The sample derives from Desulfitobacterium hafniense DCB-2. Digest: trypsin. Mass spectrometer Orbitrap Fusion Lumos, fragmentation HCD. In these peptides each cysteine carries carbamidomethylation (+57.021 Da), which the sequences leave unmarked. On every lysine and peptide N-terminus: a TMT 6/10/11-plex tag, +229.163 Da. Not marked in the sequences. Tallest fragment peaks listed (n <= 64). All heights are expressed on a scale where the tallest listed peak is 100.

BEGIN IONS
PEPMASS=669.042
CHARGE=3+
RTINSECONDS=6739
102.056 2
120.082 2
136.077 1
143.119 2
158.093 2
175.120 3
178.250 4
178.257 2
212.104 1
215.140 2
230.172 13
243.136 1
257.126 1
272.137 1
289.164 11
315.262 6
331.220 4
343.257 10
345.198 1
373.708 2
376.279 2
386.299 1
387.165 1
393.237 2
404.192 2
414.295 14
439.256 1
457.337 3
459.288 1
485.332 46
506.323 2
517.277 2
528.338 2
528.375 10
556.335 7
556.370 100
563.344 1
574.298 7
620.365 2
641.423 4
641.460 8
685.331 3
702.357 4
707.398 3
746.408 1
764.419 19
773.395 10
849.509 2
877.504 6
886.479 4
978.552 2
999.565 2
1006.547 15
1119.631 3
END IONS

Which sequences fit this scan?
- YLGGSGIELLAQGIDGGR	99%

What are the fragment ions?
102.056 (immonium E); 136.077 (immonium Y); 158.093 (y1-17); 175.120 (y1); 230.172 (tag ion); 257.126 (AQG internal); 272.137 (y3-17); 289.164 (y3); 387.165 (y4-17); 393.237 (b1); 404.192 (y4); 506.323 (b2); 517.277 (y5); 563.344 (b3); 574.298 (y6); 620.365 (b4); 685.331 (y7-17); 702.357 (y7); 707.398 (b5); 746.408 (b6-18); 764.419 (b6); 773.395 (y8); 849.509 (a7); 877.504 (b7); 886.479 (y9); 978.552 (a8); 999.565 (y10); 1006.547 (b8); 1119.631 (b9)